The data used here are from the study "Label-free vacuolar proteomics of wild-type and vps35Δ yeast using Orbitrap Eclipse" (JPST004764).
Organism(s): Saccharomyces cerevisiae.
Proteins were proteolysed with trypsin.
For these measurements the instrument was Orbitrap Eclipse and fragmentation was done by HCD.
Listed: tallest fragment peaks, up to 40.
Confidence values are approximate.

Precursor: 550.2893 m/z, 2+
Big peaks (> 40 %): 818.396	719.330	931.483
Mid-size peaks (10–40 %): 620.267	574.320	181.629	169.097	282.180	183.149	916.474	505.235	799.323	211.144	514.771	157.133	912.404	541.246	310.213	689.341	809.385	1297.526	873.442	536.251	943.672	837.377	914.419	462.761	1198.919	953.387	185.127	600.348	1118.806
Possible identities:
  APIVVDDNTR 99%
Error: -2.6 ppm; Intensity explained: 59%; Backbone bonds with an ion: 6 of 9; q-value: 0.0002; Protein match: Uncharacterized protein YMR160W (YMR160W, Q03823); Taxon: Saccharomyces cerevisiae; Peptide ends: one end was not made by the enzyme
Fragment annotation: b2 169.097, int(PI-CO) 183.149, int(PI) 211.144, b3 282.180, int(PIV) 310.213, y4 505.235, y9++ 514.771, y5 620.267, y6 719.330, y7 818.396, y8 931.483